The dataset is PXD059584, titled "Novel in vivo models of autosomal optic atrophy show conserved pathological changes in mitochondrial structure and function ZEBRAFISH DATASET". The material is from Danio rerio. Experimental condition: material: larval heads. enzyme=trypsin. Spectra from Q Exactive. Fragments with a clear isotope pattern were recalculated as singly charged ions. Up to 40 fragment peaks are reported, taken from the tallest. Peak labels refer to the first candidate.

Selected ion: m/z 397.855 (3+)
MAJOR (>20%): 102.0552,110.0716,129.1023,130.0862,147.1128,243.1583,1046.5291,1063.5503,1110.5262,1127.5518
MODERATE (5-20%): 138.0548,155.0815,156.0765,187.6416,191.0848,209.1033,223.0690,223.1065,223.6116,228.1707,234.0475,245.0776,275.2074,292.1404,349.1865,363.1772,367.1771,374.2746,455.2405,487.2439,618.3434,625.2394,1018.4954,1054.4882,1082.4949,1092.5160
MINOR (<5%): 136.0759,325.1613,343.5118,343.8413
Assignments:
147.1128,y(1) +K
275.2074,y(2) +K
374.2746,y(3) +V
187.6416,y(3)++
618.3434,y(5) +DE
487.2439,y(8)++ +HAM[Oxidation]
325.1613,y(8)+++
129.1023,y(1)-H2O
130.0862,y(1)-NH3
243.1583,y(4)-H2O++
455.2405,y(8)-CH4SO++
155.0815,b(2)-CH4SO
292.1404,b(3)-CH4SO
363.1772,b(4)-CH4SO
625.2394,b(6)-CH4SO
191.0848,a(2)
102.0552,imm E
110.0716,imm H
Best match: M[Oxidation]AHAM[Oxidation]DEVKK [secure, 99%]
Chemical formula: C48H82N14O17S2
Matched intensity: 55%
Cleavages seen: 5 of 9
From protein: KH domain-containing, RNA-binding, signal transduction-associated protein 1 (khdrbs1a, Q6NW56)
Observed mass: 1190.543 Da
Residues whose order the peaks leave open: M1-A2, H3-M5, D6-E7